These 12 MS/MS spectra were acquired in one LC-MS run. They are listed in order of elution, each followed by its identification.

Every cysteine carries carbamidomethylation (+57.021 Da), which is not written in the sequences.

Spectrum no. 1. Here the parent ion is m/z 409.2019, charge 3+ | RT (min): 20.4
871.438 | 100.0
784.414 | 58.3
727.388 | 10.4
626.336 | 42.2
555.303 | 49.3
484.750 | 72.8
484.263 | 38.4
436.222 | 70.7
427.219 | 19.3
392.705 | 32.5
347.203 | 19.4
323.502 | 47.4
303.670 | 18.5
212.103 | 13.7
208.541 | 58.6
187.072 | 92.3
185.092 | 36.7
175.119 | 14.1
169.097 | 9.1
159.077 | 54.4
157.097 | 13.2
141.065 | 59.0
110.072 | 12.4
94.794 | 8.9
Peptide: ADAPSGTAAHTAR
How sure: 99%
Runners-up: none found
What each peak is: [(110.072, "H immonium"), (157.097, "int. PS-CO"), (159.077, "a2"), (169.097, "int. AP"), (175.119, "y1"), (185.092, "int. PS"), (187.072, "b2"), (323.502, "y10³⁺"), (347.203, "y3"), (392.705, "y8²⁺"), (427.219, "y9-H2O²⁺"), (436.222, "y9²⁺"), (484.263, "y4"), (484.750, "y10²⁺"), (555.303, "y5"), (626.336, "y6"), (727.388, "y7"), (784.414, "y8"), (871.438, "y9")]

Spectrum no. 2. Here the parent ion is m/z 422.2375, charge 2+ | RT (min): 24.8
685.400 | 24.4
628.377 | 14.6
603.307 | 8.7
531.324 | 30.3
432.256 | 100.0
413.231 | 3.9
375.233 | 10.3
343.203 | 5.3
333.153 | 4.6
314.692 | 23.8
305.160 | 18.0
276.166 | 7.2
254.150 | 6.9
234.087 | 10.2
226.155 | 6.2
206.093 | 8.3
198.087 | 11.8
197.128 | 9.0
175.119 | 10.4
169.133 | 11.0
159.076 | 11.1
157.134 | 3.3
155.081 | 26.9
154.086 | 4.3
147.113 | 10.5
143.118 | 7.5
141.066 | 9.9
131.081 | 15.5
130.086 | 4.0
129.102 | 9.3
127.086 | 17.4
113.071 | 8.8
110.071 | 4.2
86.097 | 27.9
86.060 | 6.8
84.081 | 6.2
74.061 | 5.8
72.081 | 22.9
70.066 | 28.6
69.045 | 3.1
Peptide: GTGPVGVTR
How sure: 99%
Runners-up: none found
What each peak is: [(70.066, "P immonium"), (72.081, "V immonium"), (74.061, "T immonium"), (127.086, "int. GP-CO"), (131.081, "a2"), (141.066, "b2-H2O"), (155.081, "int. GP"), (159.076, "b2"), (169.133, "int. PV-CO"), (175.119, "y1"), (197.128, "int. PV"), (198.087, "b3-H2O"), (254.150, "int. GPV"), (276.166, "y2"), (314.692, "y6²⁺"), (343.203, "y7²⁺"), (375.233, "y3"), (413.231, "prec-H2O²⁺"), (432.256, "y4"), (531.324, "y5"), (628.377, "y6"), (685.400, "y7")]

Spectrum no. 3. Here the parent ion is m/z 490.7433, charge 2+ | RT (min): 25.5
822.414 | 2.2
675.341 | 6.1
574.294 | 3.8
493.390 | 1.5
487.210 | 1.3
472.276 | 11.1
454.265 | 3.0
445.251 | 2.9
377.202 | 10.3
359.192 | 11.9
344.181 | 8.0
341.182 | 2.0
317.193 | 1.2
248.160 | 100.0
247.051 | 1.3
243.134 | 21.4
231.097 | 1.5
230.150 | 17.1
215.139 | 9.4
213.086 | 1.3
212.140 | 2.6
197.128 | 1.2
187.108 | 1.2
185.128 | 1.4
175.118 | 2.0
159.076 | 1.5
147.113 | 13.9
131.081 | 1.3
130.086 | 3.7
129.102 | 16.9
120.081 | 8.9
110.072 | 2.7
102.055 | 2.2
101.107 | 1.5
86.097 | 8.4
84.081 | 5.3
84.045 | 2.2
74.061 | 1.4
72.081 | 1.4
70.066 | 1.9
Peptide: GTFTEQAAR
How sure: 90%
Runners-up: none found
What each peak is: [(74.061, "T immonium"), (84.045, "E-H2O immonium"), (102.055, "E immonium"), (120.081, "F immonium"), (131.081, "a2"), (159.076, "b2"), (175.118, "y1"), (317.193, "y3"), (445.251, "y4"), (574.294, "y5"), (675.341, "y6"), (822.414, "y7")]

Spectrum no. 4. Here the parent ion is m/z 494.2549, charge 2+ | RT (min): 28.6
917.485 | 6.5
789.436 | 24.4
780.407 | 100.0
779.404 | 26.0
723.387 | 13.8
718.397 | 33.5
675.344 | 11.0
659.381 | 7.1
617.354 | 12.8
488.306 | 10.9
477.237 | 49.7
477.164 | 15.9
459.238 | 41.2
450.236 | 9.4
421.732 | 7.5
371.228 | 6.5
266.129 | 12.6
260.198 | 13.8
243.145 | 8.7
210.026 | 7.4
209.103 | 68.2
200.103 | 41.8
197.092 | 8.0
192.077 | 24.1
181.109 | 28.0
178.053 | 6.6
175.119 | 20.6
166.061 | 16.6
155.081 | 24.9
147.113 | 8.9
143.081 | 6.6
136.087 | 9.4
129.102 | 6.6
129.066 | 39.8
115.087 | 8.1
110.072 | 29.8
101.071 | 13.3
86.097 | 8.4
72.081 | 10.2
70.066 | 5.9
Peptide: AHGSALFER
How sure: 90%
Runners-up: none found
What each peak is: [(86.097, "L/I immonium"), (110.072, "H immonium"), (175.119, "y1"), (181.109, "a2"), (209.103, "b2"), (266.129, "b3"), (779.404, "y7")]
Likely also present: AGAATEVELK, 2+, precursor 494.77. Ions: b2 129.066, y1 147.113, b3 200.103, y2 260.198, y4 488.306, y5 617.354, y6 718.397, y7 789.436

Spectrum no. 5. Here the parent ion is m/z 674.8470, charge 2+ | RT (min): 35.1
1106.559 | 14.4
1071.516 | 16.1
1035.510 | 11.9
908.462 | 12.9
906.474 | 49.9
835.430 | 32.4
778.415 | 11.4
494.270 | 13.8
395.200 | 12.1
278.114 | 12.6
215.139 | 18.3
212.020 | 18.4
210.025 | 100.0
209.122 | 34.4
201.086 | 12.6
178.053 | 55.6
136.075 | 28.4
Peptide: ELAEAGNAVVYGR
How sure: 99%
Runners-up: none found
What each peak is: [(136.075, "Y immonium"), (201.086, "int. AE"), (215.139, "a2"), (395.200, "y3"), (494.270, "y4"), (778.415, "y7"), (835.430, "y8"), (906.474, "y9"), (1035.510, "y10"), (1106.559, "y11")]

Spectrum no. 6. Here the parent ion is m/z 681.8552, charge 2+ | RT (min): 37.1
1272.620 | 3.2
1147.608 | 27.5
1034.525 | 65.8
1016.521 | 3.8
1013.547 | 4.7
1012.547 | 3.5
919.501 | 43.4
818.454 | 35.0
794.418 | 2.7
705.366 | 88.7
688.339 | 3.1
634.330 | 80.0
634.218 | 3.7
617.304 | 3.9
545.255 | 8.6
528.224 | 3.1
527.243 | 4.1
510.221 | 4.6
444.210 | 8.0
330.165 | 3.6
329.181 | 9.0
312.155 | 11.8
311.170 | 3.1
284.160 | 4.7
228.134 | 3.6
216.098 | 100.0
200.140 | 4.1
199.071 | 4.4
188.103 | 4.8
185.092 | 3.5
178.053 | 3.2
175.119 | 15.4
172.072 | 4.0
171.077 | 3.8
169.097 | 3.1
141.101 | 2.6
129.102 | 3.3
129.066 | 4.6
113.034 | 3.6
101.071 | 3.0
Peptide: TNIDTIAPYAQR
How sure: 99%
Runners-up: none found
What each peak is: [(101.071, "Q immonium"), (141.101, "int. AP-CO"), (169.097, "int. AP"), (175.119, "y1"), (188.103, "a2"), (199.071, "b2-NH3"), (200.140, "int. NI-CO"), (216.098, "b2"), (228.134, "int. NI"), (311.170, "b3-H2O"), (312.155, "b3-NH3"), (329.181, "b3"), (330.165, "int. IDT"), (444.210, "b4"), (527.243, "b5-H2O"), (528.224, "b5-NH3"), (545.255, "b5"), (617.304, "y5-NH3"), (634.330, "y5"), (688.339, "y6-NH3"), (705.366, "y6"), (818.454, "y7"), (919.501, "y8"), (1016.521, "y9-H2O"), (1034.525, "y9"), (1147.608, "y10")]

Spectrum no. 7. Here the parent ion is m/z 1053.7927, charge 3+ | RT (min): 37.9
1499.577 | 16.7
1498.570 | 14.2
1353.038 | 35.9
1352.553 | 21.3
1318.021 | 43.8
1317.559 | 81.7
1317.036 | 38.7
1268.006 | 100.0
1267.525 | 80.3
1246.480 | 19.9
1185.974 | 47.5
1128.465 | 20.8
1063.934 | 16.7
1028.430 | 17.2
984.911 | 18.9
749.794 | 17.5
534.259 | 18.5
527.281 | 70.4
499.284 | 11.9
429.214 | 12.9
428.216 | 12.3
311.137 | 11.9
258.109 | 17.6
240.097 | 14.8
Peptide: VVEQAVYDEASGQWVHDGSGSGHDDSGTGGR
How sure: 90%
Runners-up: none found
What each peak is: [(429.214, "y5-H2O"), (499.284, "a5"), (527.281, "b5"), (534.259, "y6"), (749.794, "y16²⁺"), (984.911, "y20²⁺"), (1028.430, "y21²⁺"), (1063.934, "y22²⁺"), (1128.465, "y23²⁺"), (1185.974, "y24²⁺"), (1246.480, "y14"), (1267.525, "y25²⁺"), (1317.036, "y26²⁺"), (1352.553, "y27²⁺"), (1498.570, "y16"), (1499.577, "y16 isotope")]

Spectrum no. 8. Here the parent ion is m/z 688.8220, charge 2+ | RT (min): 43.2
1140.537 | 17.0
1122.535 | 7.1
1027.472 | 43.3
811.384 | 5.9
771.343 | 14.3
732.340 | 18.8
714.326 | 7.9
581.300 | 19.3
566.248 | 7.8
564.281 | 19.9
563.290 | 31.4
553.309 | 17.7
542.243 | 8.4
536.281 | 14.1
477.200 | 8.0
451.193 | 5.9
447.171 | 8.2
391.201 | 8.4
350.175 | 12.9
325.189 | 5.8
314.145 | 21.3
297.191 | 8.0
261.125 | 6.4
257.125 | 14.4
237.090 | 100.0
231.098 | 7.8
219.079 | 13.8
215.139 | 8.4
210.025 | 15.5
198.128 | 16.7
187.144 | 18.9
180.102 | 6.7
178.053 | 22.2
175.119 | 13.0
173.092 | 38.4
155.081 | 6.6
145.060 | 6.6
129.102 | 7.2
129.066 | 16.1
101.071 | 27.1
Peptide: AGQGPGITETDLM(ox)A
How sure: 99%
Runners-up: none found
What each peak is: [(101.071, "a2"), (129.066, "b2"), (155.081, "int. GP"), (173.092, "y2-CH4SO"), (187.144, "int. IT-CO"), (215.139, "int. IT"), (219.079, "y2-H2O"), (231.098, "int. TE"), (237.090, "y2"), (257.125, "b3"), (261.125, "int. LM(ox)"), (314.145, "b4"), (325.189, "int. GPGI"), (350.175, "y3"), (447.171, "int. TETD"), (451.193, "b6-NH3"), (477.200, "int. TDLM(ox)"), (553.309, "a7"), (563.290, "b7-H2O"), (564.281, "b7-NH3"), (566.248, "y5"), (581.300, "b7"), (732.340, "y7-CH4SO"), (811.384, "b9"), (1027.472, "b11"), (1122.535, "b12-H2O"), (1140.537, "b12")]

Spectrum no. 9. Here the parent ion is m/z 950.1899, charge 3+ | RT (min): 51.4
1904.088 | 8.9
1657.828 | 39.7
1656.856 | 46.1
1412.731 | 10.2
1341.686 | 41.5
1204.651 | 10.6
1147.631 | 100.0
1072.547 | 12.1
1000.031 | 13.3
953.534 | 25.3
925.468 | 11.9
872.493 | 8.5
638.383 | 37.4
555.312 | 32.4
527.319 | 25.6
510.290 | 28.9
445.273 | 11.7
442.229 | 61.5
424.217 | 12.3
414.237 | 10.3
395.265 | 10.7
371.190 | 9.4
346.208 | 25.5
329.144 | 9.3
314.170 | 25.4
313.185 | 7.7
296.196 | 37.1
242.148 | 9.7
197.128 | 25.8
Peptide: AIEAGLPVVVDKPFAPTAAEAEQVVGAAK
How sure: 90%
Runners-up: none found
What each peak is: [(197.128, "int. PV"), (242.148, "int. AGL"), (296.196, "int. PVV"), (314.170, "b3"), (329.144, "int. AEQ"), (346.208, "y4"), (371.190, "int. IEAG"), (395.265, "int. PVVV"), (414.237, "a5"), (424.217, "b5-H2O"), (442.229, "b5"), (445.273, "y5"), (510.290, "int. PVVVD"), (527.319, "y6-NH3"), (555.312, "b6"), (638.383, "int. PVVVDK"), (872.493, "y9"), (1000.031, "y20²⁺"), (1072.547, "y11"), (1147.631, "y23²⁺"), (1341.686, "y14"), (1412.731, "y15"), (1656.856, "y17")]

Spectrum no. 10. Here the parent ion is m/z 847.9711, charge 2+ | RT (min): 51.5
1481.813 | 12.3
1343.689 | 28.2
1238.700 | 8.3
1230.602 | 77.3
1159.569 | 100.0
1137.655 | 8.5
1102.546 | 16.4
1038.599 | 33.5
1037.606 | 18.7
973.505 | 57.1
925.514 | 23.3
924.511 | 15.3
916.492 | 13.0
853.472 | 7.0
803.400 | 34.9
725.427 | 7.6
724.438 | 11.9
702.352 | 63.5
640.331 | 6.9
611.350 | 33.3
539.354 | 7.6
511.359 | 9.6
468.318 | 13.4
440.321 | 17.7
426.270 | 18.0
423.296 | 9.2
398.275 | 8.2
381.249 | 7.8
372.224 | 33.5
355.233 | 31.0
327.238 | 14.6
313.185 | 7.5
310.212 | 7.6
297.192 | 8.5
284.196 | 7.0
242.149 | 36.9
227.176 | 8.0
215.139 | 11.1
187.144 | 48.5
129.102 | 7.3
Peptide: TIGGETVIAELPAAPAKG
How sure: 90%
Runners-up: none found
What each peak is: [(187.144, "a2"), (215.139, "b2"), (284.196, "int. VIA"), (297.192, "int. PAK"), (372.224, "y4"), (611.350, "y7"), (640.331, "b7-H2O"), (724.438, "y8"), (853.472, "y9"), (924.511, "y10"), (1037.606, "y11")]

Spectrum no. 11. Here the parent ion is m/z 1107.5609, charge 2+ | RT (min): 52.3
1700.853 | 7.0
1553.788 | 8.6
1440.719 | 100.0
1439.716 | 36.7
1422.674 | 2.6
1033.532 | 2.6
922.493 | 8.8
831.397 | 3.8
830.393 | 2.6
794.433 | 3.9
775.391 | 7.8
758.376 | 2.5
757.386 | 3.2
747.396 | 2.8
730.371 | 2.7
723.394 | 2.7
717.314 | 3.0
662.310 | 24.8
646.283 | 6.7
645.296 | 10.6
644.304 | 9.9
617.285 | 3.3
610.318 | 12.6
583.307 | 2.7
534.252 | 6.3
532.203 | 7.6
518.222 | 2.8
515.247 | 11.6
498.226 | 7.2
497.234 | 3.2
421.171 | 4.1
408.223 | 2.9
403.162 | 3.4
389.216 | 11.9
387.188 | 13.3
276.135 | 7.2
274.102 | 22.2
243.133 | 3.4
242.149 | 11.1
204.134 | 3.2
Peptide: SGELQFIPEYQGAAITTGFGK
How sure: 99%
Runners-up: none found
What each peak is: [(204.134, "y2"), (242.149, "int. LQ"), (243.133, "int. EL"), (274.102, "b3"), (276.135, "int. QF"), (387.188, "b4"), (389.216, "int. LQF"), (403.162, "int. EYQ-H2O"), (408.223, "y4"), (421.171, "int. EYQ"), (497.234, "b5-H2O"), (498.226, "b5-NH3"), (515.247, "b5"), (518.222, "int. PEYQ"), (610.318, "y6"), (644.304, "b6-H2O"), (645.296, "b6-NH3"), (646.283, "int. PEYQGA"), (662.310, "b6"), (723.394, "y7"), (747.396, "a7"), (757.386, "b7-H2O"), (758.376, "b7-NH3"), (775.391, "b7"), (794.433, "y8"), (922.493, "y10"), (1033.532, "y11-NH3"), (1422.674, "y14-NH3"), (1439.716, "y14")]

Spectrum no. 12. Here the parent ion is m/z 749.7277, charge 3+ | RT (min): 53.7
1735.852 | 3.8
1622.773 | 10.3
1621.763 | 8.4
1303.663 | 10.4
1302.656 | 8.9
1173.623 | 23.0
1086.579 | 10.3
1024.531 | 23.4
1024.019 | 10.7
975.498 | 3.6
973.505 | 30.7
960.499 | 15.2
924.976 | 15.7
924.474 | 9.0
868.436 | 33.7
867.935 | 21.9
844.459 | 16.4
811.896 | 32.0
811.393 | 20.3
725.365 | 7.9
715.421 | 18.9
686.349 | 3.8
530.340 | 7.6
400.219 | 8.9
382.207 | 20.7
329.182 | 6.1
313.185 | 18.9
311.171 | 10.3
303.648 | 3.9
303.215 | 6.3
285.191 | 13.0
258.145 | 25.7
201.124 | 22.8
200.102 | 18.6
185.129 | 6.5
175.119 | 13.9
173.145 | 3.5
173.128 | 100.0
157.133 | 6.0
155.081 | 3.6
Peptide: SIGAAILGDFESIEEGQQVKR
How sure: 99%
Runners-up: none found
What each peak is: [(157.133, "int. AI-CO"), (173.128, "a2"), (175.119, "y1"), (185.129, "int. AI"), (200.102, "int. GAA"), (201.124, "b2"), (258.145, "b3"), (303.215, "y2"), (311.171, "b4-H2O"), (313.185, "int. IGAA"), (329.182, "b4"), (382.207, "b5-H2O"), (400.219, "b5"), (530.340, "y4"), (715.421, "y6"), (725.365, "y12²⁺"), (811.393, "y14²⁺"), (811.896, "y14²⁺ isotope"), (844.459, "y7"), (867.935, "y15²⁺"), (868.436, "y15²⁺ isotope"), (924.474, "y16²⁺"), (924.976, "y16²⁺ isotope"), (973.505, "y8"), (1024.019, "y19²⁺"), (1086.579, "y9"), (1173.623, "y10"), (1302.656, "y11"), (1303.663, "y11 isotope"), (1621.763, "y14"), (1622.773, "y14 isotope")]

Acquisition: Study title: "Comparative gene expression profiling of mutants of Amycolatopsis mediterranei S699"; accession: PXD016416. Sample organism: Amycolatopsis mediterranei S699. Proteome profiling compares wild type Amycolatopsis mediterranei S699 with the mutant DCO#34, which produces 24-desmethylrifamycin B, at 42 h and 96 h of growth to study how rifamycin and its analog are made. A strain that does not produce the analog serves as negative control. The sample: material: cells. The proteins had been digested by trypsin. Spectra from Q Exactive.